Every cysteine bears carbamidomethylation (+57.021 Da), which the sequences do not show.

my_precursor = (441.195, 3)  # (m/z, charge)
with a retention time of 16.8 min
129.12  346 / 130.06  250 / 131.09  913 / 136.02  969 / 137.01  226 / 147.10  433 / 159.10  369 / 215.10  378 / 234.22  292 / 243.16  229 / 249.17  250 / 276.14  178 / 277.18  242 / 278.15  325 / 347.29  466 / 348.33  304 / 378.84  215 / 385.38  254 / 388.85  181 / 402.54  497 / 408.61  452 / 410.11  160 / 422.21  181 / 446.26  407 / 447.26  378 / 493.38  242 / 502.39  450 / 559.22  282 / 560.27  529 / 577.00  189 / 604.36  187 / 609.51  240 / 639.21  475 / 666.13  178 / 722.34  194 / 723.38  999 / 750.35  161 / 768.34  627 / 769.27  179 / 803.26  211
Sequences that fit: {"NGM(ox)SLHDCLMK": 0.99}
PTMs: oxidation on M3; Chemical formula: C52H88N16O18S3; From protein: RAF proto-oncogene serine/threonine-protein kinase (RAF1, P04049); Residues whose order the peaks leave open: G2-M3, S4-L5, C8-L9
Fragment matches: y6++ = 402.54; y8++ = 502.39; y1+ = 147.10; y1-H2O+ = 129.12; y2+ = 278.15; y8-H2O++ = 493.38; y6+ = 803.26; y10++ = 604.36; y4++ = 276.14; y5+ = 666.13

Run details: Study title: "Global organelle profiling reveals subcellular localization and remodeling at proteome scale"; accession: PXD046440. Species listed for the study: Homo sapiens and Human coronavirus OC43. The sample: strain: HEK293; material: cells. The digest was prepared with trypsin. Instrument: Orbitrap Fusion Lumos, HCD. Fragment masses are of low resolution, good to about 0.5 m/z.